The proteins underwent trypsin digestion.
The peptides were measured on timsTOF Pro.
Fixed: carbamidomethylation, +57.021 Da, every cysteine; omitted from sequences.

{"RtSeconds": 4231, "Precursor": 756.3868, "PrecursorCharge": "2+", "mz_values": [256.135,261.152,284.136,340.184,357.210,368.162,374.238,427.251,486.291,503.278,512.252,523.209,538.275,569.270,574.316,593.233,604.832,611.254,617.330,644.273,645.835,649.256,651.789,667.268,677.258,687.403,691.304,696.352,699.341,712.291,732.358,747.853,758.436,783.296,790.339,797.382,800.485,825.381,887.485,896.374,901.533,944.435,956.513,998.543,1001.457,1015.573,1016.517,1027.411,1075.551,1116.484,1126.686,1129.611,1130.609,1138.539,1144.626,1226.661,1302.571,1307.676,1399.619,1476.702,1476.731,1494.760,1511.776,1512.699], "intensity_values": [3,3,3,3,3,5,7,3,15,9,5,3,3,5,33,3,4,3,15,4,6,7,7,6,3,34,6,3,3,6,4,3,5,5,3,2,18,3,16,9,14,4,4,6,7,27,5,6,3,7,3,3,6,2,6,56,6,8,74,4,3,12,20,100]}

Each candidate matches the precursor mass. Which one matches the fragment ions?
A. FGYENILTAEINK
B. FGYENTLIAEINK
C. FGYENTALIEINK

Pick B, FGYENTLIAEINK. How many b and y ions does each candidate match? 11 for A, 15 for B and 12 for C.

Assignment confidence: very strong, 99%
Annotation: y6 (687.403); y5 (574.316); y9 (1015.573); prec (1511.776); y7 (800.485); y8 (901.533); y4 (503.278); y11 (1307.676); y3 (374.238); y10 (1144.626); y11-NH3 2+ (645.835); b6 (712.291); y9-NH3 (998.543); b3 (368.162); b5 (611.254); b7 (825.381); int LIAE (427.251); b5-H2O (593.233); y3-NH3 (357.210); y2 (261.152); b10 (1138.539); a7 (797.382)
Probable co-eluting peptide: LPWDGPDDMPLEK, 2+, precursor 756.85. Ions: y4 (486.291); b4 (512.252); b5 (569.270); y5 (617.330); y6 (732.358); b8 (896.374); y8 (944.435); y9 (1001.457); b9 (1027.411); y10 (1116.484); y11 (1302.571); y12 (1399.619)